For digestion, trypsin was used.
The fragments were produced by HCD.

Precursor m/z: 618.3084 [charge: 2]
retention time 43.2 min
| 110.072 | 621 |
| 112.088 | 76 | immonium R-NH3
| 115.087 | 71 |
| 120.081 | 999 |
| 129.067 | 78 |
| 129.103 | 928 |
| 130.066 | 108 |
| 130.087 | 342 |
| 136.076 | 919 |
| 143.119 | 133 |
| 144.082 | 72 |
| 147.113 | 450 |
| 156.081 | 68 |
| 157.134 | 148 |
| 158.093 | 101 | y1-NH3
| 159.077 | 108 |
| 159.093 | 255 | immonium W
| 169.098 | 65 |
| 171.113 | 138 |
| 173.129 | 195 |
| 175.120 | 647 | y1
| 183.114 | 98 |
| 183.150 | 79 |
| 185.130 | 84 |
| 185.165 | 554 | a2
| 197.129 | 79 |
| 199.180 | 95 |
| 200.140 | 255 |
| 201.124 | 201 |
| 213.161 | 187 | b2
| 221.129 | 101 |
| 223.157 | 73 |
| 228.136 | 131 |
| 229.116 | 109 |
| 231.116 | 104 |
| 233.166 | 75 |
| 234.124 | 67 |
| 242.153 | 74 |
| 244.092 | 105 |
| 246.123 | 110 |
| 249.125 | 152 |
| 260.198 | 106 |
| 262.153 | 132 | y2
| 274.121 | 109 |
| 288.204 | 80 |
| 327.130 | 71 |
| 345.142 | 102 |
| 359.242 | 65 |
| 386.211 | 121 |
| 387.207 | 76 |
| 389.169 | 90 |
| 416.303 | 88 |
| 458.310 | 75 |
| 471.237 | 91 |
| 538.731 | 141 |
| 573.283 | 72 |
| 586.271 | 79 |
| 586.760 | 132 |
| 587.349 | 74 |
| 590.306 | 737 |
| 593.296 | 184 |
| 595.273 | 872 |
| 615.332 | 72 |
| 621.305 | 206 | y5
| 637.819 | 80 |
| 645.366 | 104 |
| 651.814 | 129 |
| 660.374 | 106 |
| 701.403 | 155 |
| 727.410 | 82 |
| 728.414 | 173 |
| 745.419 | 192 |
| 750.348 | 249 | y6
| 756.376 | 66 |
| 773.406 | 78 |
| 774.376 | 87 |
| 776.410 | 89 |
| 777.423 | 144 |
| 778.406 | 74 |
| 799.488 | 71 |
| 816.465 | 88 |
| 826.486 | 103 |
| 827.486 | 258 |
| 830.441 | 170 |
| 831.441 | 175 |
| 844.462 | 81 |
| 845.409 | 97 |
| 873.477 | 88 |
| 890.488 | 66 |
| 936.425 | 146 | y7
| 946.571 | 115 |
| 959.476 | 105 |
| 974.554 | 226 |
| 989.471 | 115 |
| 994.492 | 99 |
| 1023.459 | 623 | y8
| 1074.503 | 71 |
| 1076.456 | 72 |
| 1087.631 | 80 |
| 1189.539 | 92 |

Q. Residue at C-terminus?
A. Arginine [R].

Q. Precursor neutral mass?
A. That works out to 1234.602 Da: (m/z − 1.00728) × 2.

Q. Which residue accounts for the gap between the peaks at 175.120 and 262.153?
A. gap=87.033; residue=serine (S); residue mass=87.032

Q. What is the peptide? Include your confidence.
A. {"LVSWEMVESR": "99%"}

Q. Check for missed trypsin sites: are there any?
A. Zero missed sites.

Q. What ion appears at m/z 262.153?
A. The signal at m/z 262.153 corresponds to y2, namely the last 2 residues (SR), charge 1+.